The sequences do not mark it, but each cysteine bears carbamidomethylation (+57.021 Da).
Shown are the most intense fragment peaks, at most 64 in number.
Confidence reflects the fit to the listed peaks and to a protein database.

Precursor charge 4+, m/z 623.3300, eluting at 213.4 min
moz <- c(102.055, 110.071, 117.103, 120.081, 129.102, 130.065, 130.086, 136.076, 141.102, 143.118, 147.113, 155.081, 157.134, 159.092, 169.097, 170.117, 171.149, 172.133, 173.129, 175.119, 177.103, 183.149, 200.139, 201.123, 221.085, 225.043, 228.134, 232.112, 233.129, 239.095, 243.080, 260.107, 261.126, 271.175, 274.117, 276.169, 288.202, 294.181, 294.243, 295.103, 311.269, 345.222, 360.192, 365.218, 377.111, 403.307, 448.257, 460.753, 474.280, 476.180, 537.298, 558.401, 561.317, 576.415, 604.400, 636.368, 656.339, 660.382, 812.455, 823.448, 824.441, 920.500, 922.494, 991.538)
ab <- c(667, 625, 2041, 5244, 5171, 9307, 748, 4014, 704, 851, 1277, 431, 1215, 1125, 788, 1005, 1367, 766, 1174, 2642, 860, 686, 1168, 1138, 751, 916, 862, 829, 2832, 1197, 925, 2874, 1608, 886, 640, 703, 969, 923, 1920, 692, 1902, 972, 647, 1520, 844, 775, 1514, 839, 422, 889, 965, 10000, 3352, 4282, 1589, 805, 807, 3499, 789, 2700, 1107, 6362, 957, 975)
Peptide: VCTDIFKPPVATAVAPYVSWIR
Probability: 90%
Elemental formula: C117H180N28O30S
Precursor error: -9.3 ppm
Order taken from the database: V1-C2, T3-D4, I5-V14
Identified fragments: 920.500 y7, 120.081 immonium F, 136.076 immonium Y, 660.382 y5, 561.317 y4, 260.107 b2, 823.448 y6, 175.119 y1, 365.218 int(PPVA), 159.092 immonium W, 991.538 y8, 288.202 y2, 537.298 y9-17(2+), 294.181 int(PPV), 476.180 b4, 271.175 y2-17, 377.111 int(CTD), 460.753 y7(2+), 232.112 a2, 656.339 b12-18(2+), 360.192 int(PYV), 474.280 y3

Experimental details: Sample species: Homo sapiens. Experimental condition: material: peripheral blood mononuclear cells; treatment: inflammatory stimulation plus dexamethasone; extract: nuclear proteins; method: Q Exactive LC-MS/MS. Protein cleavage by trypsin. Fragment ions were generated by HCD.